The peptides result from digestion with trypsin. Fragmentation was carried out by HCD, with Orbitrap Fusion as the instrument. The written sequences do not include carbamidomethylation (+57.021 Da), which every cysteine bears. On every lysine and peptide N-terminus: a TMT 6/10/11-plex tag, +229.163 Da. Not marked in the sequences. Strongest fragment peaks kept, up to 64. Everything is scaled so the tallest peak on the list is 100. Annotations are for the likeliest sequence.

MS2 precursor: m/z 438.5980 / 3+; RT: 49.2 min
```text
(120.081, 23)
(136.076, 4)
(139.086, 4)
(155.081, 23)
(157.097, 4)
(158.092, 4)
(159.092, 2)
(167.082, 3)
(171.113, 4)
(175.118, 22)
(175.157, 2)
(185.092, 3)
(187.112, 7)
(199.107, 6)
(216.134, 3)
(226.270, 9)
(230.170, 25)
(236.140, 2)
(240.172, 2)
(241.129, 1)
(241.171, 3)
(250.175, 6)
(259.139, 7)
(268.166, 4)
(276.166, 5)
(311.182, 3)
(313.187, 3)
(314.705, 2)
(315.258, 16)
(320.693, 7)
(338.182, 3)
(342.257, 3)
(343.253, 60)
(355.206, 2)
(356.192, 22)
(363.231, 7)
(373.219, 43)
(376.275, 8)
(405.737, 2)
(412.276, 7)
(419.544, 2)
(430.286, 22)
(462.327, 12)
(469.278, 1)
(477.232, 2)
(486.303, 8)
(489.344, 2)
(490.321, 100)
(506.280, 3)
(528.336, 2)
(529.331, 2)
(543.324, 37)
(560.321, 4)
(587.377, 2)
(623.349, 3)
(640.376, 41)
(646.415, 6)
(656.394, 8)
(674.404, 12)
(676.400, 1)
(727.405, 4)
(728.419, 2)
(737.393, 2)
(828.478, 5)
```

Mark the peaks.
| m/z | ion |
|---|---|
| 175.118 | y1 +R |
| 276.166 | y2 +T |
| 373.219 | y3 +P |
| 187.112 | y3 2+ |
| 486.303 | y4 +L |
| 543.324 | y5 +G |
| 640.376 | y6 +P |
| 320.693 | y6 2+ |
| 727.405 | y7 +S |
| 343.253 | b1 +L |
| 490.321 | b2 +F |
| 587.377 | b3 +P |
| 674.404 | b4 +S |
| 828.478 | b6 +PG |
| 158.092 | y1-NH3 |
| 259.139 | y2-NH3 |
| 355.206 | y3-H2O |
| 356.192 | y3-NH3 |
| 469.278 | y4-NH3 |
| 623.349 | y6-NH3 |
| 656.394 | b4-H2O |
| 315.258 | a1 |
| 462.327 | a2 |
| 646.415 | a4 |
| 155.081 | int. PG |
| 157.097 | int. PS-CO |
| 167.082 | int. PS-H2O |
| 171.113 | int. GL |
| 185.092 | int. PS |
| 199.107 | int. PT |
| 268.166 | int. PGL |
| 120.081 | imm F |
| 230.170 | tag ion |

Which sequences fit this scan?
LFPSPGLPTR
Match probability: 0.99

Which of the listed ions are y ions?
y1, y2, y3, y4, y5, y6 and y7.

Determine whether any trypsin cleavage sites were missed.
None present.

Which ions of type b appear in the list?
b1, b2, b3, b4 and b6.

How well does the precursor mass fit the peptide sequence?
Taking 438.5975 as the calculated m/z, the error equals +1.2 ppm.